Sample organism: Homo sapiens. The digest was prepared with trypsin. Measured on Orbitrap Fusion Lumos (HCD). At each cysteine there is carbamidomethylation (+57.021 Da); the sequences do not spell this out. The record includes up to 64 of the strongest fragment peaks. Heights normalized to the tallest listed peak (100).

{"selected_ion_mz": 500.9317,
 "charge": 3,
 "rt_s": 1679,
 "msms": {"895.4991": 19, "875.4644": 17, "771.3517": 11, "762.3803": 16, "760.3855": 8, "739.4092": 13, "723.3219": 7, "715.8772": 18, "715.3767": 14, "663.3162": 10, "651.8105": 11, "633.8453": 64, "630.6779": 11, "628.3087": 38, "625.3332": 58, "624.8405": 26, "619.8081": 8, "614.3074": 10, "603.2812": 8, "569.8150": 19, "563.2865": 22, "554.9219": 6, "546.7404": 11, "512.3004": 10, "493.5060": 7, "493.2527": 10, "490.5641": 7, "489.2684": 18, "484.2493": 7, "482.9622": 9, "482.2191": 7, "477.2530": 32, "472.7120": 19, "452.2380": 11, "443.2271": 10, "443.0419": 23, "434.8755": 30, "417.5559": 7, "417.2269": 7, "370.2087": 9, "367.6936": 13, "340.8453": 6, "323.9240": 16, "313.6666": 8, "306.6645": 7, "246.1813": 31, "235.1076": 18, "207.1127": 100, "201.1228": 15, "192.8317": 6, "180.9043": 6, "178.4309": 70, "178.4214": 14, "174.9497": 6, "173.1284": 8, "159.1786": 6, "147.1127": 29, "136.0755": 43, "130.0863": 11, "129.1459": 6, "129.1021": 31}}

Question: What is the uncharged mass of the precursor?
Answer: 1499.773 Da, found by subtracting 1.00728 from the m/z and multiplying the difference by 3.

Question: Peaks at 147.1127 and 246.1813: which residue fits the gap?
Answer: The spacing comes out at 99.0686. That corresponds to valine (V), residue mass 99.0684.

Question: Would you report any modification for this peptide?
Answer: No.

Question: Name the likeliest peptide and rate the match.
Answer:
* AYQDKGVLHNEVK (prob. 0.99)

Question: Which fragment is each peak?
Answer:
- 129.10: y1-H2O
- 130.09: y1-NH3
- 136.08: imm Y
- 147.11: y1
- 207.11: a2
- 235.11: b2
- 246.18: y2
- 313.67: y5++
- 370.21: y6++
- 477.25: y12+++
- 489.27: y4
- 512.30: y9++
- 569.82: y10++
- 624.84: y11-H2O++
- 625.33: y11-NH3++
- 628.31: b11++
- 633.85: y11++
- 663.32: b6
- 715.38: y12++
- 715.88: y12++ M+1
- 739.41: y6
- 762.38: b7
- 875.46: b8
- 895.50: y8